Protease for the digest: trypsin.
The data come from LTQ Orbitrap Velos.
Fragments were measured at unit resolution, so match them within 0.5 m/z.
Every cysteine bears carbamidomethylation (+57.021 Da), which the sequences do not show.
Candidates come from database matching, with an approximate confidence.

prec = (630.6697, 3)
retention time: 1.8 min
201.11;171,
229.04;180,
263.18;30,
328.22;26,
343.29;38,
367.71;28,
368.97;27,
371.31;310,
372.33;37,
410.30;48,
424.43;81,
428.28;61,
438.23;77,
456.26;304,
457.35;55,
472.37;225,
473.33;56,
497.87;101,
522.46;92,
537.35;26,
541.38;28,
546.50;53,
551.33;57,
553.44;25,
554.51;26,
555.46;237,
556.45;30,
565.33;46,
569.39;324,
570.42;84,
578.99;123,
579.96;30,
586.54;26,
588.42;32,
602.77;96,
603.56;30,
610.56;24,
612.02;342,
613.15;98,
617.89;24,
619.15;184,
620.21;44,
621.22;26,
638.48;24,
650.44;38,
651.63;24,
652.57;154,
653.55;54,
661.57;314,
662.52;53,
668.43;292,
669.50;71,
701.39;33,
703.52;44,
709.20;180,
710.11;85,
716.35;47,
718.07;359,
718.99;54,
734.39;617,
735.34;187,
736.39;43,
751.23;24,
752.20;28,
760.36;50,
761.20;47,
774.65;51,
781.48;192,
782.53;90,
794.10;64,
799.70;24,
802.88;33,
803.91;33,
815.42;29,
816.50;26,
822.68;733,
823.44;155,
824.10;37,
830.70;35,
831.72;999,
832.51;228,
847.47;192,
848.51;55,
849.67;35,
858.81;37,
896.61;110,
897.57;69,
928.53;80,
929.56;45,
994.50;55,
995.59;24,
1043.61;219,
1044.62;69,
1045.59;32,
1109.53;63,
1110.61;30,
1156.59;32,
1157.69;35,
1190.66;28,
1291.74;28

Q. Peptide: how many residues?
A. Peptide length = 17 residues.

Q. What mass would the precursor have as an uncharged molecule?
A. 1888.987 Da, where the mass equals 3 times (m/z − 1.00728).

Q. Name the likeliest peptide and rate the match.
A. DLGGLIVIDFIDM[+15.9949]TPVR
Confidence in the match: 99%

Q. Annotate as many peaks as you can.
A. a2 (201.11), b4 (343.29), y3 (371.31), y3 iso1 (372.33), y7(2+) (424.43), b5-H2O (438.23), b5 (456.26), b5 iso1 (457.35), y4 (472.37), y4 iso1 (473.33), y8(2+) (497.87), b10(2+) (522.46), b6-H2O (551.33), y9(2+) (555.46), b6 (569.39), b6 iso1 (570.42), b11(2+) (578.99), y10-H2O(2+) (602.77), y10(2+) (612.02), b7-H2O (650.44), y11-H2O(2+) (652.57), y11(2+) (661.57), b7 (668.43), b7 iso1 (669.50), y6-H2O (716.35), y12(2+) (718.07), y6 (734.39), y6 iso1 (735.34), y13(2+) (774.65), b8 (781.48), b8 iso1 (782.53), y15-H2O(2+) (822.68), y15(2+) (831.72), y7 (847.47), y7 iso1 (848.51), b9 (896.61), b9 iso1 (897.57), y8 (994.50), y8 iso1 (995.59), b10 (1043.61), b10 iso1 (1044.62), y9 (1109.53), y9 iso1 (1110.61)

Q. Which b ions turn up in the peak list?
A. b4, b5, b6, b7, b8, b9, b10 and b11.

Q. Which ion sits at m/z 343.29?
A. The signal at m/z 343.29 corresponds to b4, namely the first 4 residues (DLGG), charge 1+.

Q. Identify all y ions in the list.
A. y3, y4, y6, y7, y8, y9, y10, y11, y12, y13 and y15.